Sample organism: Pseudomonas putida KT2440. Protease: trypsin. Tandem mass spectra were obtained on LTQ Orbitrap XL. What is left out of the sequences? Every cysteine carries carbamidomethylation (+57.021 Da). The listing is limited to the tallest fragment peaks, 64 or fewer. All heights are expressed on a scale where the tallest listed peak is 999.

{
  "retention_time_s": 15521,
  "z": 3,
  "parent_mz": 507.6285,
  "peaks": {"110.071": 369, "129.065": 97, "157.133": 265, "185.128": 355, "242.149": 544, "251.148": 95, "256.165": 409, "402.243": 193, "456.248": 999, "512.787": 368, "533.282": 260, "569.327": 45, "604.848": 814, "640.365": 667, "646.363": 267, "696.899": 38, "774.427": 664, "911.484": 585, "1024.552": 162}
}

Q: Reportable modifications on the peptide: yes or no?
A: No, there is none to report.

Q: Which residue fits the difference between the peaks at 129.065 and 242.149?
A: Between the peaks lies a gap of 113.084, matching leucine or isoleucine (L/I), for which the residue mass is 113.084.

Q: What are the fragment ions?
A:
402.243	y4
533.282	y5
646.363	y6
774.427	y7
911.484	y8
456.248	y8 2+
1024.552	y9
512.787	y9 2+
569.327	y10 2+
604.848	y11 2+
640.365	y12 2+
696.899	y13 2+
129.065	b2
242.149	b3
157.133	int. AL-CO
185.128	int. AL
251.148	int. IH
256.165	int. ALA
110.071	Imm-H

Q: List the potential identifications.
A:
#1 GALAAIIHQLMGGLR (prob. 99%)

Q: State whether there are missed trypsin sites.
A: Zero.

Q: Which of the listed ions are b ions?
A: b2 and b3.

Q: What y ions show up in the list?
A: y4, y5, y6, y7, y8, y9, y10, y11, y12 and y13.

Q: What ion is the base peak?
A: The peak at m/z 456.248 is y8 2+: the last 8 residues (HQLMGGLR), charge 2+.